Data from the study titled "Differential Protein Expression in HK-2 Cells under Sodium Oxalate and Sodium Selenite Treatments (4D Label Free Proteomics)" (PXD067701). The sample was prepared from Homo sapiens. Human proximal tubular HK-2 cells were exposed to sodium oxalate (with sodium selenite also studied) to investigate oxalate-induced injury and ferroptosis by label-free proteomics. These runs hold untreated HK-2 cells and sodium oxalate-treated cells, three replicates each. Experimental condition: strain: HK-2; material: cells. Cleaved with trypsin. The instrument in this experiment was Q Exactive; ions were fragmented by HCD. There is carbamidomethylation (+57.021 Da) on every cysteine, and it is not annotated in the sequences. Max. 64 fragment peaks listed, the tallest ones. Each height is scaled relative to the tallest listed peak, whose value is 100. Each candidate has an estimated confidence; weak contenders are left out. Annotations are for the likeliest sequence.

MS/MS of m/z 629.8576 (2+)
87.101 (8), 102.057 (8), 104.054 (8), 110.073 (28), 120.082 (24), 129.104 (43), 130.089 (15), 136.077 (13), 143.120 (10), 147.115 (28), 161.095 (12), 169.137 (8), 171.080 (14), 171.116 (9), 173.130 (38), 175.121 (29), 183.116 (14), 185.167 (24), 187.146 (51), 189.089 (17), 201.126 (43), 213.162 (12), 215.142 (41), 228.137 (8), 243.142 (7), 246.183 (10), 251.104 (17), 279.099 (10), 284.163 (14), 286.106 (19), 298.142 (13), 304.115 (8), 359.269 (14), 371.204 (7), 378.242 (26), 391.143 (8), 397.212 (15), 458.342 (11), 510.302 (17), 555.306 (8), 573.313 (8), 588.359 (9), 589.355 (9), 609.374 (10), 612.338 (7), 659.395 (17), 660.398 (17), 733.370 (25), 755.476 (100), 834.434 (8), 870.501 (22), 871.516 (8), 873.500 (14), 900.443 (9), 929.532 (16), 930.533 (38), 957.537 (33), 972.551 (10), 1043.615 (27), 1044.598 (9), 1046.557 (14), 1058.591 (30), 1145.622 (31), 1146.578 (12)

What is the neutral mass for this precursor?
Using (m/z − 1.00728) × 2, the mass is 1257.701 Da.

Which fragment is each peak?
102.057: imm E, 129.104: y(1)-H2O+, 130.089: y(1)-NH3+, 147.115: y(1)+, 173.130: a(2)+, 183.116: b(2)-H2O+, 201.126: b(2)+, 246.183: y(2)+, 284.163: b(3)-H2O+, 286.106: int. TSD-H2O, 298.142: int. PAE, 304.115: int. TSD, 359.269: y(3)+, 378.242: y(7)++, 397.212: int. PAEV, 458.342: y(4)+, 510.302: int. PAEVL, 573.313: y(11)++, 755.476: y(7)+, 870.501: y(8)+, 900.443: b(9)+, 957.537: y(9)+, 1058.591: y(10)+, 1145.622: y(11)+

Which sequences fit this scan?
ISTSDPAEVLVK
Estimated confidence: 0.99